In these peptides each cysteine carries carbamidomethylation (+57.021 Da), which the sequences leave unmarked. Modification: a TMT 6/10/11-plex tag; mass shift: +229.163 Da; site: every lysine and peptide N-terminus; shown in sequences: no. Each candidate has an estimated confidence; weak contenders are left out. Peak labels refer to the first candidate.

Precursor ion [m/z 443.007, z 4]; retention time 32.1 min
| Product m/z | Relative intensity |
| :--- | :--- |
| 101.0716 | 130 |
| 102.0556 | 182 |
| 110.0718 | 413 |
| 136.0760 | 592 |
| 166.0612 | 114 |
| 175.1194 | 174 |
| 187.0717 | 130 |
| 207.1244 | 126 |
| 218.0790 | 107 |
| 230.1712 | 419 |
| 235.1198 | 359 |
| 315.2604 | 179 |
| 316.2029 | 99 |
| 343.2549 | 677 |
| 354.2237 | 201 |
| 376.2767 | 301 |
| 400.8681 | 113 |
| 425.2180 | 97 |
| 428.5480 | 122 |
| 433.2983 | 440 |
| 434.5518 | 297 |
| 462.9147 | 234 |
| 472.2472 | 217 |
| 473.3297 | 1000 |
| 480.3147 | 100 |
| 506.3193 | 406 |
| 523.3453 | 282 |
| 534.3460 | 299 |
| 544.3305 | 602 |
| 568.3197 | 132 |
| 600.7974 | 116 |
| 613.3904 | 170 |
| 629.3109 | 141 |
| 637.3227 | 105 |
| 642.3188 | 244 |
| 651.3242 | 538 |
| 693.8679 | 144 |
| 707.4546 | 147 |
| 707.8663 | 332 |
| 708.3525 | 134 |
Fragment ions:
- 376.2767: y(1)
- 473.3297: y(2)
- 354.2237: y(4)²⁺
- 568.3197: y(8)²⁺
- 343.2549: b(1)
- 506.3193: b(2)
- 315.2604: a(1)
- 101.0716: immonium Q
- 102.0556: immonium E
- 110.0718: immonium H
- 136.0760: immonium Y
- 230.1712: intact tag
Leading candidate: IYQGEELPHPK
Confidence: secure
Theoretical neutral mass: 1767.9925 Da | Matched intensity: 44% | Bond coverage: 6 of 10 | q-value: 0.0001 | Order taken from the database: G4-L7, P8-H9

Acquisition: Source organism: Rattus norvegicus. Recorded for this sample: material: adenohypophysis; multiplexed conditions: negative control and GnRH (gonadorelin) treated. The digest was prepared with trypsin. MS instrument: Q Exactive HF | fragmentation: HCD.